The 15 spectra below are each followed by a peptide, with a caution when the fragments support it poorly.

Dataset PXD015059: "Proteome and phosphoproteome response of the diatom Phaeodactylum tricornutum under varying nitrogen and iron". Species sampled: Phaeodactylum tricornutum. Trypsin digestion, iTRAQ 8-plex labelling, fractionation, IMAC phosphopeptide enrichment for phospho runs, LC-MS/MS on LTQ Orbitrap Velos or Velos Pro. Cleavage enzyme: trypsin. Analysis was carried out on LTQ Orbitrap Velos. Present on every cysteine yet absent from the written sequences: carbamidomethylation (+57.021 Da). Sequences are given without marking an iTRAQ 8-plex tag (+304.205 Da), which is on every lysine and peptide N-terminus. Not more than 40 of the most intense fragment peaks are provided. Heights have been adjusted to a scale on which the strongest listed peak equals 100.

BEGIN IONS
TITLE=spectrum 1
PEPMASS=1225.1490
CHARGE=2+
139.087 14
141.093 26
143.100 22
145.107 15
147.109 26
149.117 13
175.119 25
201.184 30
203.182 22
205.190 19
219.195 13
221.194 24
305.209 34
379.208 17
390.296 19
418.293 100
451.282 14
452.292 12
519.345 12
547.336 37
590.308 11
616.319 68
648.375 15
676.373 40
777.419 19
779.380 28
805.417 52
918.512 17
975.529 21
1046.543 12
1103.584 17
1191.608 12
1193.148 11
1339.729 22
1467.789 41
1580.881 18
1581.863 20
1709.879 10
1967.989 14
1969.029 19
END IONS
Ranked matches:
- IEEELGAGAKYPGM(+15.99)GFR: 95%
Modifications: oxidation on M14 | Calculated monoisotopic mass: 2448.2933 Da | Mass error: -4.0 ppm | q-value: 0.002 | Observed mass: 2448.283 Da
Explained peaks: y(1) = 175.119; y(3) = 379.208; b(1) = 418.293; b(2) = 547.336; b(3) = 676.373; b(4) = 805.417; b(5) = 918.512; b(6) = 975.529; b(8) = 1103.584; y(6)-CH4SO = 616.319; y(7)-CH4SO = 779.380; y(10)-CH4SO = 1339.729; y(12)-CH4SO = 1467.789; y(13)-CH4SO = 1580.881; a(1) = 390.296; a(2) = 519.345; a(3) = 648.375; p-CH4SO++ = 1193.148; cleaved tag = 305.209

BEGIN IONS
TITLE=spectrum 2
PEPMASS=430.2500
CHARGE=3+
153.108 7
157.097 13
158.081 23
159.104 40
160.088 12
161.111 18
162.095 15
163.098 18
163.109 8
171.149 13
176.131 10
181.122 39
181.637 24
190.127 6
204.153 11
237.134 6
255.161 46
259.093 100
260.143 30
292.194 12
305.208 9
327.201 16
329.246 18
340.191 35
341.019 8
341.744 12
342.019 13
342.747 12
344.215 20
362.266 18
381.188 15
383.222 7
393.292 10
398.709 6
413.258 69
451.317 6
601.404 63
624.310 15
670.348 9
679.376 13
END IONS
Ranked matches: no confident match
Observed mass: 1287.728 Da

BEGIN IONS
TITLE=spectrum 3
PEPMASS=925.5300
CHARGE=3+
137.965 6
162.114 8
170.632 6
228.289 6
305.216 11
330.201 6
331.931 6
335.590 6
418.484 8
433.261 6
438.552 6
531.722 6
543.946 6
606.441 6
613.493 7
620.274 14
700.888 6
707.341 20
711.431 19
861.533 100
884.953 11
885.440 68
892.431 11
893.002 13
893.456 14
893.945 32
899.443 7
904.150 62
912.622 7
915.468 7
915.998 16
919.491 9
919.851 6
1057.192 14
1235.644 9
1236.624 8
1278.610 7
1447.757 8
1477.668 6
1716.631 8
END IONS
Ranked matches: no confident match
Observed mass: 2773.568 Da

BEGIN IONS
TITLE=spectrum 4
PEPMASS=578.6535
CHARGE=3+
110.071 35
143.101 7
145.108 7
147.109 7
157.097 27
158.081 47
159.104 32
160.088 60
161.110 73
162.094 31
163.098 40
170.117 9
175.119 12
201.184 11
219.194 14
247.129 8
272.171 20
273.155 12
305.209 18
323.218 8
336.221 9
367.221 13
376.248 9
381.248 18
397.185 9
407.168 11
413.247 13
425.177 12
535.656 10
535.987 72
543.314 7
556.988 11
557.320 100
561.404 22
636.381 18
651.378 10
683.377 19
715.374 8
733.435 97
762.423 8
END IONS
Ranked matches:
- AM(+15.99)SIADAM(+15.99)KR: 25%
- another sequence or form: 75%
Observed mass: 1732.939 Da
Explained peaks: y(1) = 175.119; y(4)++ = 413.247; b(1) = 376.248; y(4)-CH4SO++ = 381.248; p-CH4SO+++ = 557.320

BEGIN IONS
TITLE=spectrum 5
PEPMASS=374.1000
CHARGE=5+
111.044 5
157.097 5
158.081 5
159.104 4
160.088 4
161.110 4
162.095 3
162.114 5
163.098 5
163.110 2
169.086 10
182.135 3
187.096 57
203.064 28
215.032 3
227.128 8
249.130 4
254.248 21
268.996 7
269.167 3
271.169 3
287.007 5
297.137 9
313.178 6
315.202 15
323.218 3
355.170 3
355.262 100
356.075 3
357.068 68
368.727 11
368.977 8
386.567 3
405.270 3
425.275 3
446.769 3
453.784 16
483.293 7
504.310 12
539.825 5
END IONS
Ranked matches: none found
Observed mass: 1865.464 Da

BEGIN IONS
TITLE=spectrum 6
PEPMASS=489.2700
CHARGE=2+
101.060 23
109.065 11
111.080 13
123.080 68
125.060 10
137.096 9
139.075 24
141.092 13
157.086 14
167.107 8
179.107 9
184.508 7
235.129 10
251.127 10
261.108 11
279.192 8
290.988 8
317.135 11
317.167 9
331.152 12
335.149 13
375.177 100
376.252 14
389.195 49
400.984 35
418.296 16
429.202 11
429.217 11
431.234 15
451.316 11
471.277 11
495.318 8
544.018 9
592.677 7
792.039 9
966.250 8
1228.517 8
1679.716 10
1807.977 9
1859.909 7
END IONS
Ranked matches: no peptide assigned
Observed mass: 976.525 Da

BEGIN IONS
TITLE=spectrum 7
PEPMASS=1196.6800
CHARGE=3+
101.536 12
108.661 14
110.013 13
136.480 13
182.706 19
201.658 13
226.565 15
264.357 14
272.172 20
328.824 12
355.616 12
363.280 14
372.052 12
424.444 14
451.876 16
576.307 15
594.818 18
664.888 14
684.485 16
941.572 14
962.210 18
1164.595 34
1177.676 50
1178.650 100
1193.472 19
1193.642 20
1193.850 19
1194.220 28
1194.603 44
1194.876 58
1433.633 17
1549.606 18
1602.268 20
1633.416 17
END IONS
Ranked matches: no reliable match
Observed mass: 3587.018 Da

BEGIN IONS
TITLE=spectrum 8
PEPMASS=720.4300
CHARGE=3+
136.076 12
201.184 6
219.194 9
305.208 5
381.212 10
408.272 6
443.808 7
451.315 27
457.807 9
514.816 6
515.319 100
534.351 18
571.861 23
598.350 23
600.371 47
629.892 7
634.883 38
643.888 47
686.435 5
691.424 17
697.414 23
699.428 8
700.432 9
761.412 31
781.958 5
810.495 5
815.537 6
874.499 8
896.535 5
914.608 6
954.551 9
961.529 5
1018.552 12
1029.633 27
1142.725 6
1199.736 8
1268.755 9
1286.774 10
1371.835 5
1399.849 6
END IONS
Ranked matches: none found
Observed mass: 2158.268 Da

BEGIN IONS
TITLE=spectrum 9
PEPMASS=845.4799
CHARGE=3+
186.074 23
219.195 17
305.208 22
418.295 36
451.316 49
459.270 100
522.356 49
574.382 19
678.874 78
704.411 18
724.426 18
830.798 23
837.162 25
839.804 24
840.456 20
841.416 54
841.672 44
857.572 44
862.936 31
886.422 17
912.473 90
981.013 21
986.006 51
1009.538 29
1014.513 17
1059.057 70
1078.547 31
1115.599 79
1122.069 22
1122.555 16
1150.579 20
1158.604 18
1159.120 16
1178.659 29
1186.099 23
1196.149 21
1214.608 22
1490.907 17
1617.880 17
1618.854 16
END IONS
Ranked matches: no reliable match
Observed mass: 2533.418 Da

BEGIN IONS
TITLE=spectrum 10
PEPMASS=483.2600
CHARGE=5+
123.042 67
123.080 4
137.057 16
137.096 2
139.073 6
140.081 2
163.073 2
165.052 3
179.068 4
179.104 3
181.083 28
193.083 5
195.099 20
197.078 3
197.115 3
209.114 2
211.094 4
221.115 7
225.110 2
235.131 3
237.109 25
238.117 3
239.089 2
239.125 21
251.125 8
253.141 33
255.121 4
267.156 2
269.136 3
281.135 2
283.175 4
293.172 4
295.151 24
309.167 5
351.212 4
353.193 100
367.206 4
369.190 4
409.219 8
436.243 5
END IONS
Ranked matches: no peptide assigned
Observed mass: 2411.264 Da

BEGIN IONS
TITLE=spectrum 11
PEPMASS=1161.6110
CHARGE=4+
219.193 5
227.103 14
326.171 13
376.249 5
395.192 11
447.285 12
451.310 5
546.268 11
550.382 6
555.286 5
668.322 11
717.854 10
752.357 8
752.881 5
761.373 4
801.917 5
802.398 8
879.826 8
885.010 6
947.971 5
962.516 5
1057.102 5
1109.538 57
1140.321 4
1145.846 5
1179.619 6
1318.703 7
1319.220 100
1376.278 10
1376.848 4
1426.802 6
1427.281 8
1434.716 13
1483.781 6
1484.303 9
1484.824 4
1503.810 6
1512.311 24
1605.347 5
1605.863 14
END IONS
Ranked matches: not identified
Observed mass: 4642.415 Da

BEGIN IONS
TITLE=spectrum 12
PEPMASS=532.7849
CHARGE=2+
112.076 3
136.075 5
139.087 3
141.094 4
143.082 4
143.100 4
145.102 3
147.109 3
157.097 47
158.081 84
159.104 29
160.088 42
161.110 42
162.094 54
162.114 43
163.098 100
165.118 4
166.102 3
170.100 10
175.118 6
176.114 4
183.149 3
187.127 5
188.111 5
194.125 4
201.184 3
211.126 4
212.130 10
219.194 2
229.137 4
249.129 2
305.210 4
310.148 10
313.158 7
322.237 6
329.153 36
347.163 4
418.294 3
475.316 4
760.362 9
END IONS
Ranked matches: no reliable match
Observed mass: 1063.555 Da

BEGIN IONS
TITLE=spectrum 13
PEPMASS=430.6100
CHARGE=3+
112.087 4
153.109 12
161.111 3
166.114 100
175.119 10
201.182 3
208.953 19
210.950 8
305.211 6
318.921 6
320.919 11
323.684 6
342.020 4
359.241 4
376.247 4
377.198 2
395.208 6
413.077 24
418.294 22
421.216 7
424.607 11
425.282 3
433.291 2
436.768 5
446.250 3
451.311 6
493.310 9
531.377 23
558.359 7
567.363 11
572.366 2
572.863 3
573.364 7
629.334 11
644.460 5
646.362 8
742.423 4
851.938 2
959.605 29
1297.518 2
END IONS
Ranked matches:
- LLLSLDRR: 90%
Modifications: only the fixed ones | Calculated monoisotopic mass: 1288.8134 Da | Mass error: -4.0 ppm | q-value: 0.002 | From protein: Ankyrin repeat protein (PTTT1_LOCUS37339, A0A8J9TI03) | Observed mass: 1288.808 Da
Explained peaks: y(1) = 175.119; y(2)++ = 166.114; y(3) = 446.250; y(5) = 646.362; y(5)++ = 323.684; y(7)++ = 436.768; b(1) = 418.294; b(2) = 531.377; b(3) = 644.460; b(6) = 959.605; b(7)++ = 558.359; y(5)-NH3 = 629.334; y(6)-NH3 = 742.423; p-H2O+++ = 424.607; imm R-NH3 = 112.087; cleaved tag = 305.211

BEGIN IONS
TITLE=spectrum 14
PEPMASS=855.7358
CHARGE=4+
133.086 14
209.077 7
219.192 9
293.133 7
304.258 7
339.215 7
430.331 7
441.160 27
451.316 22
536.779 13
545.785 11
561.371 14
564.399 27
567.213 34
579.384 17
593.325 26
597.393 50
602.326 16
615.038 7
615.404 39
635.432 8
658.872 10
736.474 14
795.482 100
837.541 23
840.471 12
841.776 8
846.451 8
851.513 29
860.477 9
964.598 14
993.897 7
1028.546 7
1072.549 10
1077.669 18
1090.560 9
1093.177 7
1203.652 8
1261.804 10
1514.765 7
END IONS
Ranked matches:
- AAENAVETILESITSDPIAILLDTAIK: 90%
Modifications: only the fixed ones | Calculated monoisotopic mass: 3418.9272 Da | Mass error: -3.8 ppm | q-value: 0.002 | Observed mass: 3418.914 Da
Explained peaks: y(1) = 451.316; y(2) = 564.399; y(3) = 635.432; y(4) = 736.474; y(5) = 851.513; y(6) = 964.598; y(7) = 1077.669; y(9) = 1261.804; b(6) = 860.477; b(8) = 1090.560; b(9) = 1203.652; b(8)-H2O = 1072.549

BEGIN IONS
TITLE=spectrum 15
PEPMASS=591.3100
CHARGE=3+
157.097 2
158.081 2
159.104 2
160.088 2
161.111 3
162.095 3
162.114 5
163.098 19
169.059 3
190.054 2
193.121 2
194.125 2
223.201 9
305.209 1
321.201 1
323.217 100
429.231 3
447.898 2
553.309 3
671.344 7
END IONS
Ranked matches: none found
Observed mass: 1770.908 Da